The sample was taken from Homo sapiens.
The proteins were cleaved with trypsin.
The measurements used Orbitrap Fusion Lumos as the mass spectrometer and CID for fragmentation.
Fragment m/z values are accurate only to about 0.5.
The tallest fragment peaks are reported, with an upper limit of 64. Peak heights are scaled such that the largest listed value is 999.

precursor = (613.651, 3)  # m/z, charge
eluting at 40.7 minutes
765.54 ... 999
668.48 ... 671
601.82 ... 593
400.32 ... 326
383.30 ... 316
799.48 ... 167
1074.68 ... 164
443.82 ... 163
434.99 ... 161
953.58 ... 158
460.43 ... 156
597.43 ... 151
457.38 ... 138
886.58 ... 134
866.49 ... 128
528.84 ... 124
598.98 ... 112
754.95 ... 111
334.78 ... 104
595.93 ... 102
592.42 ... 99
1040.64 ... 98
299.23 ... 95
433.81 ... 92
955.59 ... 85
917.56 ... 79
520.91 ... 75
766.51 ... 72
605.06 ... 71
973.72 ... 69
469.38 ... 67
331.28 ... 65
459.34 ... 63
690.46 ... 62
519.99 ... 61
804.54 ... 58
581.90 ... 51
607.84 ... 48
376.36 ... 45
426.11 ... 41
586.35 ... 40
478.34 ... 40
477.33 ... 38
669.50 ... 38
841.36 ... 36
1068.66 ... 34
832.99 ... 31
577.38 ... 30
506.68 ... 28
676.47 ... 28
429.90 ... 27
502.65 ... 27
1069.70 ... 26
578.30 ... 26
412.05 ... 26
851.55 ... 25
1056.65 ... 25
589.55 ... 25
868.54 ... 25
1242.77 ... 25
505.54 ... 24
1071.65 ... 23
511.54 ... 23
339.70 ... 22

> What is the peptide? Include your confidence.
1. [+229.1629]-GLGPNMSSTPAHEVGR [high]

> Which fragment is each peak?
y3 = 331.28; y4 = 460.43; y5 = 597.43; y5^2 = 299.23; y7 = 765.54; y7^2 = 383.30; y8 = 866.49; y8^2 = 433.81; y9 = 953.58; y9^2 = 477.33; y10 = 1040.64; y10^2 = 520.91; b2 = 400.32; b3 = 457.38; b6 = 799.48; b7 = 886.58; b7^2 = 443.82; b8 = 973.72; b9 = 1074.68; b11 = 1242.77; b12^2 = 690.46; b13^2 = 754.95; b14^2 = 804.54; b15^2 = 832.99; b7-18 = 868.54; b8-18 = 955.59; b8-18^2 = 478.34; b9-18 = 1056.65; b9-18^2 = 528.84; y6^2 or b5^2 = 334.78; y6 or b5 = 668.48; y7 iso1 = 766.51